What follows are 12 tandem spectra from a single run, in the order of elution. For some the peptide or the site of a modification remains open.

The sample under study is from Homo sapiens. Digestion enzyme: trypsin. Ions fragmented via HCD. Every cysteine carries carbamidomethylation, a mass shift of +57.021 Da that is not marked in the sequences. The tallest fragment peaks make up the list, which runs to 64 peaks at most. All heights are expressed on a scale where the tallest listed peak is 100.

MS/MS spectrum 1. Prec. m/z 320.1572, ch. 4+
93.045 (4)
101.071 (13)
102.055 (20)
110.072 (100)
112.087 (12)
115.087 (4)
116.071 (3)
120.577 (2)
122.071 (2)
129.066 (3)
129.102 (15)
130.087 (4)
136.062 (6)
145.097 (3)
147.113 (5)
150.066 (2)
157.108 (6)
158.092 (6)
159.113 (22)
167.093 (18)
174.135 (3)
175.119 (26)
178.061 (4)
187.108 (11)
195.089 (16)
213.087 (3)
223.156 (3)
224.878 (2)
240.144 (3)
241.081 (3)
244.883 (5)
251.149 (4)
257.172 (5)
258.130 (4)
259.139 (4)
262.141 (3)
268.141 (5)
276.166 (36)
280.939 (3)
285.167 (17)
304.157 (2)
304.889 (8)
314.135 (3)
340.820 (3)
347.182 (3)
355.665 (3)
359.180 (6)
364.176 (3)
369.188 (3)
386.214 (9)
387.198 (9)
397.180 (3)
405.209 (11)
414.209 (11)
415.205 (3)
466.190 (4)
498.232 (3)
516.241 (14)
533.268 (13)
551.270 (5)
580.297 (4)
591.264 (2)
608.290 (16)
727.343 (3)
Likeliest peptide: RQEHGHQETR (99%)
PTMs: none
Formula: C50H80N22O18
Taxon: Homo sapiens
Order not fixed by the main ion series: R1-Q2
Annotated peaks: immonium Q (101.071) | immonium E (102.055) | immonium H (110.072) | immonium R-17 (112.087) | y_1-18 (157.108) | y_1-17 (158.092) | HG-28 internal (167.093) | y_1 (175.119) | HG internal (195.089) | a_2 (257.172) | y_4-18^2+ (258.130) | y_2-17 (259.139) | b_2-17 (268.141) | y_2 (276.166) | b_2 (285.167) | y_6-17^2+ (355.665) | y_6^2+ (364.176) | a_3 (386.214) | y_3-18 (387.198) | b_3-17 (397.180) | y_3 (405.209) | b_3 (414.209) | y_4-17 (516.241) | y_4 (533.268) | b_4 (551.270) | a_5 (580.297) | b_5-17 (591.264) | b_5 (608.290) | y_6 (727.343)

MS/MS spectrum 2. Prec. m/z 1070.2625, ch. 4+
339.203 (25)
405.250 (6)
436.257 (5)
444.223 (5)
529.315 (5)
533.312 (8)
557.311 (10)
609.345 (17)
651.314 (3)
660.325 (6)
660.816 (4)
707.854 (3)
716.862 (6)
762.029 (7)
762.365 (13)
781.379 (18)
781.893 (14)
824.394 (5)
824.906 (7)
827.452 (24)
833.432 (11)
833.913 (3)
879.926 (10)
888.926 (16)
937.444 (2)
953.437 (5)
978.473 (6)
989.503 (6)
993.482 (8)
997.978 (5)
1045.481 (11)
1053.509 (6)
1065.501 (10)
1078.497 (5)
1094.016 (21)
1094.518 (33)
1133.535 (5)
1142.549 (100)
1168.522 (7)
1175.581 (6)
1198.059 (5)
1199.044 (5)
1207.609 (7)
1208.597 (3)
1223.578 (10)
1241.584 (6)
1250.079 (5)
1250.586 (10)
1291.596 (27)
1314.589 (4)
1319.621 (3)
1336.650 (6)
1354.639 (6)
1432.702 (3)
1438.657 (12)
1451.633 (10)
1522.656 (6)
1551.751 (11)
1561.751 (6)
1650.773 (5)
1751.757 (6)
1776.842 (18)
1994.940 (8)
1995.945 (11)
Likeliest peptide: AFPQLGGRPGPEGEGSLESQPPPLQTQACPESSCLREGEK (90%)
PTMs: only the fixed ones
Formula: C180H285N53O64S2
Taxon: Homo sapiens
Order not fixed by the main ion series: A1-Q4, G6-R8, P9-E12, G13-L17, S19-Q20, P23-Q25, T26-Q27, P30-E31, S33-K40
Annotated peaks: PQL internal (339.203) | PPPL internal (405.250) | PPLQ internal (436.257) | b_4 (444.223) | a_5 (529.315) | b_5 (557.311) | PQLGGR internal (609.345) | b_15-18^2+ (716.862) | y_20^3+ (762.029) | y_20^3+ M+1 (762.365) | b_8 (827.452) | y_8 (978.473) | b_20^2+ (997.978) | y_18^2+ (1045.481) | y_9 (1065.501) | y_19^2+ (1094.016) | y_19^2+ M+1 (1094.518) | y_20-18^2+ (1133.535) | y_20^2+ (1142.549) | y_21-17^2+ (1198.059) | b_12 (1207.609) | y_22-17^2+ (1241.584) | y_22^2+ (1250.079) | y_22^2+ M+1 (1250.586) | y_11 (1291.596) | y_23^2+ (1314.589) | b_15-18 (1432.702) | y_12 (1451.633) | y_13 (1522.656) | b_32^2+ (1650.773) | y_15 (1751.757) | b_20 (1994.940) | b_20 M+1 (1995.945)

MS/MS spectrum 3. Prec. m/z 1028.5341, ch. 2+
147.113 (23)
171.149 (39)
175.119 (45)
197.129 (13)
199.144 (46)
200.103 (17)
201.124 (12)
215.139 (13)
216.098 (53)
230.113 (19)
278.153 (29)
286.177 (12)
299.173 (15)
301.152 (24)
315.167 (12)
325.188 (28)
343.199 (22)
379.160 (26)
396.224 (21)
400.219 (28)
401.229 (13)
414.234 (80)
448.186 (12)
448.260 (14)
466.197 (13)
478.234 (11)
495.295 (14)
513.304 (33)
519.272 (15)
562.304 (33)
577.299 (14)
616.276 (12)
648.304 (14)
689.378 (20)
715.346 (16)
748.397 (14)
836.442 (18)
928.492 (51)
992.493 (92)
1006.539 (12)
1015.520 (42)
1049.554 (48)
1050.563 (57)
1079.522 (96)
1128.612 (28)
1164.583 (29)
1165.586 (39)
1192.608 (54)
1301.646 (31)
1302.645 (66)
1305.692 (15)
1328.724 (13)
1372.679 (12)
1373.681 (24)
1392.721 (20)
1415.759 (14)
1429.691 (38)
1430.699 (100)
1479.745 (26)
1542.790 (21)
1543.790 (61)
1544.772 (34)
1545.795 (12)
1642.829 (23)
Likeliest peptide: ITQAVLGAHDGGVFGLCALR isolated at M+1 (90%)
PTMs: only the fixed ones
Formula: C90H147N27O26S
Taxon: Homo sapiens
Order not fixed by the main ion series: I1-T2, G11-V13, G15-L16, C17-L19
Annotated peaks: y_1 (175.119) | b_2-18 (197.129) | b_2 (215.139) | QAV internal (299.173) | TQA internal (301.152) | b_3-18 (325.188) | b_3 (343.199) | b_4-18 (396.224) | TQAV internal (400.219) | b_4 (414.234) | b_5-18 (495.295) | b_5 (513.304) | y_4 (519.272) | y_6 (689.378) | y_14^2+ (715.346) | y_7 (836.442) | b_10 (1006.539) | y_10 (1049.554) | y_10 M+1 (1050.563) | y_11 (1164.583) | y_11 M+1 (1165.586) | y_12 (1301.646) | y_12 M+1 (1302.645) | y_13 (1372.679) | y_13 M+1 (1373.681) | y_14 (1429.691) | y_14 M+1 (1430.699) | y_15 (1542.790) | y_15 M+1 (1543.790)

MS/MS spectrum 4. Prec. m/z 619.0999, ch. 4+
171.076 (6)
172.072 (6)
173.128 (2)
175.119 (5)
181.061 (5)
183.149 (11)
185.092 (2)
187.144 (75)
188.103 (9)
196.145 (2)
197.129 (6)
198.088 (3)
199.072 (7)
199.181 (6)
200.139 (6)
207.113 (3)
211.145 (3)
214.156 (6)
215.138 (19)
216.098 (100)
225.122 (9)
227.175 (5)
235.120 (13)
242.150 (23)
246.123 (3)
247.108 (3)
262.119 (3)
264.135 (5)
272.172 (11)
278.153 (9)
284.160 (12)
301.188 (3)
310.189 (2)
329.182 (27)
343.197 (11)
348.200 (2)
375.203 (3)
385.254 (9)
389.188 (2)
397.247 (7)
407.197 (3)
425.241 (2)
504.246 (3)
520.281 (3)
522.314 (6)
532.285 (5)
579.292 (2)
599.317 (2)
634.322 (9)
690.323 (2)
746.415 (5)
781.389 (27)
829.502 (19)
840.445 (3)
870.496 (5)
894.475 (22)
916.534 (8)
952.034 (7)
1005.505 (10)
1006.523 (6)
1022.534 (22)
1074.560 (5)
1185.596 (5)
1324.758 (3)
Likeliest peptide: TNILQYASTRPPTLSPIPHIPR isolated at M+1 (90%)
PTMs: none
Formula: C112H182N32O31
Taxon: Homo sapiens
Order not fixed by the main ion series: T1-N2, L4-Q5, A7-R10, P11-L14, P16-I17
Annotated peaks: y_1 (175.119) | a_2 (188.103) | b_2-18 (198.088) | b_2-17 (199.072) | b_2 (216.098) | y_2 (272.172) | a_3 (301.188) | y_5^2+ (310.189) | b_3 (329.182) | IPH internal (348.200) | y_3 (385.254) | b_4-17 (425.241) | y_4 (522.314) | y_7 (829.502) | y_16^2+ (870.496) | y_8 (916.534) | y_17^2+ (952.034) | y_12 (1324.758)

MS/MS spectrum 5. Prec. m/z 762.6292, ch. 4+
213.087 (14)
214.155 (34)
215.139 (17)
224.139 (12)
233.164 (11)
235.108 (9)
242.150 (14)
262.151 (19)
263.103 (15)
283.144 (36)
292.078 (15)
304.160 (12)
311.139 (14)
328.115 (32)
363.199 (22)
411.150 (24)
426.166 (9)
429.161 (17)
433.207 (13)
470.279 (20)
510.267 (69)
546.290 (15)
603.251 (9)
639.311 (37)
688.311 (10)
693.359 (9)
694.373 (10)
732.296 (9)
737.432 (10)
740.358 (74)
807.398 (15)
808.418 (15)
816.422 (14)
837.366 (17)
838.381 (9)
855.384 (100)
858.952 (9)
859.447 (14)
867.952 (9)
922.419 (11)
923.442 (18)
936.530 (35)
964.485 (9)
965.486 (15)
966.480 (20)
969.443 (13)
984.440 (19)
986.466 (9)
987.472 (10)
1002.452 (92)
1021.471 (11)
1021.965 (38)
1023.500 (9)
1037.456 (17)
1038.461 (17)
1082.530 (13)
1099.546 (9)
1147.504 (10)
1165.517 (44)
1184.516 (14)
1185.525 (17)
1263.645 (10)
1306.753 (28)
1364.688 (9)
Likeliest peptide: EIKPPFKPAVAQPDDTFYFDTEFTSR isolated at M+1 (90%)
PTMs: none
Formula: C142H204N32O43
Taxon: Homo sapiens
Order not fixed by the main ion series: E1-Q12, P13-T16, S25-R26
Annotated peaks: PD internal (213.087) | a_2 (215.139) | FD-28 internal (235.108) | AVA internal (242.150) | y_2 (262.151) | FD internal (263.103) | FY-28 internal (283.144) | FY internal (311.139) | PDD internal (328.115) | y_3 (363.199) | YFD internal (426.166) | PDDT internal (429.161) | KPPF internal (470.279) | y_4 (510.267) | y_5 (639.311) | y_6 (740.358) | y_7-18 (837.366) | y_7 (855.384) | b_16-18^2+ (858.952) | b_16-17^2+ (859.447) | b_16^2+ (867.952) | y_8-18 (984.440) | y_8 (1002.452) | y_9-18 (1147.504) | y_9 (1165.517) | b_12 (1306.753)

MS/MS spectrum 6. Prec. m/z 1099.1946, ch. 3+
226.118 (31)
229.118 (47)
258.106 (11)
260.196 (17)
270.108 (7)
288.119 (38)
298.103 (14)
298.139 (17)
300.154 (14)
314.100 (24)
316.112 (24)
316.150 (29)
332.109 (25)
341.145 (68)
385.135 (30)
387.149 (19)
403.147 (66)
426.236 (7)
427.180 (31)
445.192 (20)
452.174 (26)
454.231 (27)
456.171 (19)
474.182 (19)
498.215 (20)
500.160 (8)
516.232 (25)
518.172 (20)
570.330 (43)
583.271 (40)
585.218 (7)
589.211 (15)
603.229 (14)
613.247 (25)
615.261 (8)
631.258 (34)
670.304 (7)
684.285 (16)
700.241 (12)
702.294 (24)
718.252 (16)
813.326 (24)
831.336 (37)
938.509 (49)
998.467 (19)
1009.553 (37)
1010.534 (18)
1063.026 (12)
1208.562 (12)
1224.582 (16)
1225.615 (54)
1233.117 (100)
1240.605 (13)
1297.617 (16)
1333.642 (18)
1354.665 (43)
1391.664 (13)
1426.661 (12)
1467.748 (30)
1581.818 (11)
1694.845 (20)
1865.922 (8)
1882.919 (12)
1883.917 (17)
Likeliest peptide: LDSEADAEPQDLESTNLLESEAPRDYFLK (99%)
PTMs: none
Formula: C142H219N35O55
Taxon: Homo sapiens
Order not fixed by the main ion series: L1-D2, P9-D11, L12-T15, N16-L17, S20-E21, P23-D25, Y26-F27, L28-K29
Annotated peaks: PQ internal (226.118) | b_2 (229.118) | ADA internal (258.106) | y_2 (260.196) | SEA-18 internal (270.108) | SEA internal (288.119) | EAD-18 internal (298.103) | b_3-18 (298.139) | DSE-18 internal (314.100) | EAD internal (316.112) | b_3 (316.150) | DSE internal (332.109) | PQD internal (341.145) | EADA internal (387.149) | DSEA internal (403.147) | b_4-18 (427.180) | b_4 (445.192) | PQDL internal (454.231) | b_5-18 (498.215) | b_5 (516.232) | y_4 (570.330) | PQDLE internal (583.271) | b_6-18 (613.247) | b_6 (631.258) | PQDLES internal (670.304) | b_7-18 (684.285) | b_7 (702.294) | b_8-18 (813.326) | b_8 (831.336) | y_7 (938.509) | y_8 (1009.553) | y_18^2+ (1063.026) | y_21-17^2+ (1224.582) | y_10 (1225.615) | y_21^2+ (1233.117) | y_22^2+ (1297.617) | y_11 (1354.665) | y_12 (1467.748) | y_14 (1694.845) | y_16-17 (1865.922)

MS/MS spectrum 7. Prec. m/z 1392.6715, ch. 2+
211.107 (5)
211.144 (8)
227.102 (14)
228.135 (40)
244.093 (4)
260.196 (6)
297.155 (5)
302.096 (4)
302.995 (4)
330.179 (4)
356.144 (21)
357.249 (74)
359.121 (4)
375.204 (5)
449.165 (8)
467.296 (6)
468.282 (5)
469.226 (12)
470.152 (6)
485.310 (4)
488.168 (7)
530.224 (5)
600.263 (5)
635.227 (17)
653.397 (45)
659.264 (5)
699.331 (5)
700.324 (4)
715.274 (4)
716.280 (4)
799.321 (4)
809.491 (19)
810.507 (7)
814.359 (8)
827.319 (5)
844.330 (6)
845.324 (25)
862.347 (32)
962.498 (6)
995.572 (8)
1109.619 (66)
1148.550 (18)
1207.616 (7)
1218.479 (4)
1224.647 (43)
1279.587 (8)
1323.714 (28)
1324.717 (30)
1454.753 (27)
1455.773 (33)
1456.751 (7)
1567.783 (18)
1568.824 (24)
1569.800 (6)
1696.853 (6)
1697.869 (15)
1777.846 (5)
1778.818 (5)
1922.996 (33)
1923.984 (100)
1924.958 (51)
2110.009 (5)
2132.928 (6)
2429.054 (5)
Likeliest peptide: LNFN(+0.98)GEGEPEELMVDNWRPAQPLK (99%)
PTMs: deamidation on N4
Formula: C123H186N32O40S
Taxon: Homo sapiens
Order not fixed by the main ion series: L1-N2, N4-E8, P9-E10, E11-L12, P19-A20, L23-K24
Annotated peaks: b_2-17 (211.107) | PL internal (211.144) | EP internal (227.102) | b_2 (228.135) | GEG internal (244.093) | y_2 (260.196) | PAQ internal (297.155) | N(+0.98)GE internal (302.096) | EPE internal (356.144) | y_3 (357.249) | N(+0.98)GEG internal (359.121) | b_3 (375.204) | FN(+0.98)GE internal (449.165) | y_4-18 (467.296) | y_4-17 (468.282) | PEEL internal (469.226) | y_4 (485.310) | b_5-17 (530.224) | y_6 (653.397) | b_6-17 (659.264) | b_7-17 (716.280) | y_7 (809.491) | b_8-17 (845.324) | b_8 (862.347) | y_8 (995.572) | y_9 (1109.619) | y_10-17 (1207.616) | y_10 (1224.647) | y_11 (1323.714) | y_11 M+1 (1324.717) | y_12 (1454.753) | y_14 (1696.853) | y_16 (1922.996)

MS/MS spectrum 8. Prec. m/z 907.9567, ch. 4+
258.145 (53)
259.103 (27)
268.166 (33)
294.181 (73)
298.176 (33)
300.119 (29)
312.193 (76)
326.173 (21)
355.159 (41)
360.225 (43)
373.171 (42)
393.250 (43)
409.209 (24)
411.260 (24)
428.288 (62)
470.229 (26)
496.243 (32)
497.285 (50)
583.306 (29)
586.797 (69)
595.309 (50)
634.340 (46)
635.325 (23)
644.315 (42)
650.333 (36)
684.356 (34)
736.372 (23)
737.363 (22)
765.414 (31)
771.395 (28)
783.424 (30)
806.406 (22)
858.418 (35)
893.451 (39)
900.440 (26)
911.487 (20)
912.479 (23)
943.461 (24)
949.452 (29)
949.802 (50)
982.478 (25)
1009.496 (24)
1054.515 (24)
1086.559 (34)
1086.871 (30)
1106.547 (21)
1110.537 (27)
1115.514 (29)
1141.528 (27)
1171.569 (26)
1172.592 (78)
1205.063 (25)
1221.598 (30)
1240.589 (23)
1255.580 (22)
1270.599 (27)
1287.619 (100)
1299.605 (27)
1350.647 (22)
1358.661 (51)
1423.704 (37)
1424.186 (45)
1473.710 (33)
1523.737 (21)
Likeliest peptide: GISDPLTVFEQTEAAAREEILAN(+0.98)GGSLSHHHGVGK (99%)
PTMs: deamidation on N23
Formula: C156H246N46O54
Taxon: Homo sapiens
Order not fixed by the main ion series: G1-S3, E10-Q11, T12-E13, A14-I20, G24-L27, G32-K35
Annotated peaks: b_3 (258.145) | PLT-18 internal (294.181) | SDP internal (300.119) | PLT internal (312.193) | DPL internal (326.173) | b_4-18 (355.159) | y_4 (360.225) | b_4 (373.171) | PLTV internal (411.260) | b_5 (470.229) | y_5 (497.285) | b_6 (583.306) | y_12^2+ (586.797) | y_6 (634.340) | y_13^2+ (644.315) | b_7 (684.356) | y_15^2+ (736.372) | b_8-18 (765.414) | y_7 (771.395) | b_8 (783.424) | y_8 (858.418) | y_26^3+ (900.440) | b_9-18 (912.479) | y_27^3+ (949.452) | y_28^3+ (982.478) | y_22^2+ (1106.547) | y_12 (1172.592) | y_24^2+ (1221.598) | y_13-17 (1270.599) | y_13 (1287.619) | y_14 (1358.661) | y_27^2+ (1423.704) | y_29^2+ (1523.737)

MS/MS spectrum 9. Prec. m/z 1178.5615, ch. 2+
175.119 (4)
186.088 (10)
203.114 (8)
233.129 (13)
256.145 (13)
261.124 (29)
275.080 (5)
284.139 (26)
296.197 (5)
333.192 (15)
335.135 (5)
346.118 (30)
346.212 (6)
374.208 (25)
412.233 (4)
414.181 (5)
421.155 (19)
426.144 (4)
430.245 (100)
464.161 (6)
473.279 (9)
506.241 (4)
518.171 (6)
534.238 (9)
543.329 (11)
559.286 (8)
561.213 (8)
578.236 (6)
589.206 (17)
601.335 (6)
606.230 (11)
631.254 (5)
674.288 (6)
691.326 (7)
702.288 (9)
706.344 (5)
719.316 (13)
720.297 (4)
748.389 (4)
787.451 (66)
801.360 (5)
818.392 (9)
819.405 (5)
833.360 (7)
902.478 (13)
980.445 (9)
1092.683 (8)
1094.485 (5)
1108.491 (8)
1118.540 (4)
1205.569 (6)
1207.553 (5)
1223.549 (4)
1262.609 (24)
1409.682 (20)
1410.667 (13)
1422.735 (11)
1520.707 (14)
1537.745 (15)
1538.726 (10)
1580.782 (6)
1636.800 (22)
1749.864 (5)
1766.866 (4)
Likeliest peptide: ANCPYIVQFGSTDDPFLPWK isolated at M+1 (90%)
PTMs: only the fixed ones
Formula: C110H155N25O31S
Taxon: Homo sapiens
Order not fixed by the main ion series: A1-N2, P4-Y5, T12-D13, P15-F16, W19-K20
Annotated peaks: b_2 (186.088) | PY-28 internal (233.129) | PW-28 internal (256.145) | PY internal (261.124) | NC internal (275.080) | PW internal (284.139) | y_2 (333.192) | b_3 (346.118) | PYI internal (374.208) | y_3-18 (412.233) | CPY internal (421.155) | b_4-17 (426.144) | y_3 (430.245) | PYIV internal (473.279) | CPYI internal (534.238) | y_4 (543.329) | a_5 (578.236) | b_5-17 (589.206) | PYIVQ internal (601.335) | b_5 (606.230) | a_6 (691.326) | b_6-17 (702.288) | b_6 (719.316) | y_6 (787.451) | b_7-17 (801.360) | b_7 (818.392) | y_7 (902.478) | y_9 (1118.540) | y_10 (1205.569) | y_11 (1262.609) | y_12 (1409.682) | y_13-17 (1520.707) | y_13 (1537.745) | y_14 (1636.800) | y_15 (1749.864)

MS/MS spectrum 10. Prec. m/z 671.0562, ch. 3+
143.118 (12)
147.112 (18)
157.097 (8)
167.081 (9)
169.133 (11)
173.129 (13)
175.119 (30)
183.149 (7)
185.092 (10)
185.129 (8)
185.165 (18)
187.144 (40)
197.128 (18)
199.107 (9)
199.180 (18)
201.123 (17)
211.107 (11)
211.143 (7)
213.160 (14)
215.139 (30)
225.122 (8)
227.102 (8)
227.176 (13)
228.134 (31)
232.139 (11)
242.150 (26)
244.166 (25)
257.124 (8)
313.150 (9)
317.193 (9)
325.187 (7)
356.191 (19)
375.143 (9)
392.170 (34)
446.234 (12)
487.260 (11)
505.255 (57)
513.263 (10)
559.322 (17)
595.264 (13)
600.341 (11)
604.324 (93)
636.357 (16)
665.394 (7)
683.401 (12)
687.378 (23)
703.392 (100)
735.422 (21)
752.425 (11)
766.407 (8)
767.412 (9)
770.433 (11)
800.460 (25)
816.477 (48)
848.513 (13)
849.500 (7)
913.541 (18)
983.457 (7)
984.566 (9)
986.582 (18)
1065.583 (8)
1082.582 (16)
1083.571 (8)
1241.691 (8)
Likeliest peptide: VQQLTLSPSAGLLVVLCGR (90%)
PTMs: only the fixed ones
Formula: C88H155N25O26S
Taxon: Homo sapiens
Order not fixed by the main ion series: V1-Q2, L4-L6, P8-A10
Annotated peaks: SP-28 internal (157.097) | SP-18 internal (167.081) | LS-28 internal (173.129) | y_1 (175.119) | SP internal (185.092) | LV-28 internal (185.165) | LT-28 internal (187.144) | LT-18 internal (197.128) | LL-28 internal (199.180) | LS internal (201.123) | b_2-17 (211.107) | LV internal (213.160) | LT internal (215.139) | LL internal (227.176) | b_2 (228.134) | y_2 (232.139) | QL internal (242.150) | QQ internal (257.124) | PSAG internal (313.150) | b_3 (356.191) | y_3-17 (375.143) | y_3 (392.170) | y_4 (505.255) | y_5 (604.324) | b_6-18 (665.394) | b_6 (683.401) | y_6 (703.392) | b_7-18 (752.425) | b_7 (770.433) | y_7 (816.477) | y_9 (986.582) | b_11 (1082.582) | y_12 (1241.691)

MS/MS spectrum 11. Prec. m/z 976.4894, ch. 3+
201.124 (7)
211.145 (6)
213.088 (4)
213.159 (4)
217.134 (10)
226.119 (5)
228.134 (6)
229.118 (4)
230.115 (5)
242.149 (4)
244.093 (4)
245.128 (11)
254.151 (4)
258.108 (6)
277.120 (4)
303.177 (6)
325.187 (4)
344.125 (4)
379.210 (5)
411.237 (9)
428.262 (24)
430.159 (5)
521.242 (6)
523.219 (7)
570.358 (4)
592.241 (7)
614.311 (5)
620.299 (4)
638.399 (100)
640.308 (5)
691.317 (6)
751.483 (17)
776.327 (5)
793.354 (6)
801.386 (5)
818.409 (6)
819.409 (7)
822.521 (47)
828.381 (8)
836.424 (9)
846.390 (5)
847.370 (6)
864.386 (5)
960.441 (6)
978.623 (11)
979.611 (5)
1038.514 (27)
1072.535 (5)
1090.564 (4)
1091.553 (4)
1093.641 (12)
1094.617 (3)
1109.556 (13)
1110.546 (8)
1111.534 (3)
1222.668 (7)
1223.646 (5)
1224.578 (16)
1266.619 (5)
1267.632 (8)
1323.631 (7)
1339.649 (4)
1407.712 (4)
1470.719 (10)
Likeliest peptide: MTEFGNLALIDQ(+0.98)DAGQEDGVAIPLPGVR (35%) / MTEFGNLALIDQDAGQ(+0.98)EDGVAIPLPGVR (30%) / MTEFGNLALIDQDAGQEDGVAIPLPGVR isolated at M+1 (20%)
Taxon: Homo sapiens
Annotated peaks under the best match: ID-28 internal (201.124) | IP internal (211.145) | NL internal (228.134) | ID internal (229.118) | QE-28 internal (230.115) | DAG internal (244.093) | PGV internal (254.151) | QE internal (258.108) | EF internal (277.120) | b_3-18 (344.125) | y_4-17 (411.237) | y_4 (428.262) | GQED internal (430.159) | y_6 (638.399) | y_7 (751.483) | b_7-17 (776.327) | b_7 (793.354) | y_8 (822.521) | b_8-18 (846.390) | b_8-17 (847.370) | b_8 (864.386) | b_9-17 (960.441) | y_10 (978.623) | b_10-18 (1072.535) | b_10 (1090.564) | y_11 (1093.641) | y_12 (1222.668) | y_26-17^2+ (1339.649)

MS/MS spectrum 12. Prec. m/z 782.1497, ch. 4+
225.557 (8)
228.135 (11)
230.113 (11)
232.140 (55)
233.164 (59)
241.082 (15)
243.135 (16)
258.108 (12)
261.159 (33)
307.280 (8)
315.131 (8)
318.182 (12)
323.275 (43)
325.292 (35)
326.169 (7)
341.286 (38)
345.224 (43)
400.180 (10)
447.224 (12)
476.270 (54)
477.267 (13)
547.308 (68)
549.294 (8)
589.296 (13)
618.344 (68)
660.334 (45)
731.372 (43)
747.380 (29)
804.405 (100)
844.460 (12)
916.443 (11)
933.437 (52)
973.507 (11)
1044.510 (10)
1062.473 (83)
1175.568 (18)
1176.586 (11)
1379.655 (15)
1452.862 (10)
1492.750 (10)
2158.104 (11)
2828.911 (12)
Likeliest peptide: LFADAAAALQGFQTQVLGFIEEGEAAMLGR isolated at M+1 (80%) / none of these (20%)
Annotated peaks: QV internal (228.135) | QT internal (230.113) | y_2 (232.140) | a_2 (233.164) | IE internal (243.135) | ADA internal (258.108) | b_2 (261.159) | LGF internal (318.182) | y_3 (345.224) | b_4 (447.224) | y_4 (476.270) | y_5 (547.308) | b_6 (589.296) | y_6 (618.344) | b_7 (660.334) | b_8 (731.372) | y_7 (747.380) | y_8 (804.405) | b_9 (844.460) | y_9 (933.437) | y_10 (1062.473) | y_11 (1175.568) | b_12 (1176.586) | y_13 (1379.655) | y_14 (1492.750)